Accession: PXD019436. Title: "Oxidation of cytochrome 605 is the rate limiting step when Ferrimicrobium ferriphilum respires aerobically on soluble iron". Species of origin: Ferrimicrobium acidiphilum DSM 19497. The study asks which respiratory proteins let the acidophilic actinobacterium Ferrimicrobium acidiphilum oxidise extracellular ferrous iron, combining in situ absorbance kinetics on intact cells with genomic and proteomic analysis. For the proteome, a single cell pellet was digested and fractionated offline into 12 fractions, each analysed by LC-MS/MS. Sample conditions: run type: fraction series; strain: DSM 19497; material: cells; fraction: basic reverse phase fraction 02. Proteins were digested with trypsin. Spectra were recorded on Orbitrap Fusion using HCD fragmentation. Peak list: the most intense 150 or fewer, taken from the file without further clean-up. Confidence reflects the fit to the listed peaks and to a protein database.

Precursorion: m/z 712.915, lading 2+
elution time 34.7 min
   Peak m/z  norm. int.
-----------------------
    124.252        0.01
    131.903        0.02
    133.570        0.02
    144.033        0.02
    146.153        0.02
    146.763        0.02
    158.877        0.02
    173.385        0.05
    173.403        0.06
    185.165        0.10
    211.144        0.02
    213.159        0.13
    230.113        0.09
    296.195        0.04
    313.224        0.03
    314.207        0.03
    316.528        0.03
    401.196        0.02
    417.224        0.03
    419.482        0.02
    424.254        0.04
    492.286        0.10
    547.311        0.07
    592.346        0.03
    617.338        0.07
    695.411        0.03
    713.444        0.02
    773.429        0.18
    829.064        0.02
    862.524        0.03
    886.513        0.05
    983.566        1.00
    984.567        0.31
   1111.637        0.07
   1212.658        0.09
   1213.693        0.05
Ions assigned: y(4) 417.224, y(6) +LS 617.338, y(8) +GV 773.429, y(9) +I 886.513, y(10) +P 983.566, y(10)(2+) 492.286, y(11) +Q 1111.637, y(12) +T 1212.658, b(2) +VL 213.159, b(3) +T 314.207, y(11)-H2O(2+) 547.311, b(3)-H2O 296.195, b(4)-H2O 424.254, a(2) 185.165, internal-PI 211.144, internal-TQ 230.113, y(10)+i 984.567
Likeliest peptide: VLTQPIGVLSGGQR
Match probability: 0.99
Formula: C62H109N19O19
Theoretical neutral mass: 1423.8147 Da
Matched intensity: 82%
Cleavages seen: 7 of 13
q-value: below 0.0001
Organism: Ferrimicrobium acidiphilum
Measured neutral mass: 1423.815 Da
Stretches of unproven order: V1-L2, G7-V8, L9-S10, G11-R14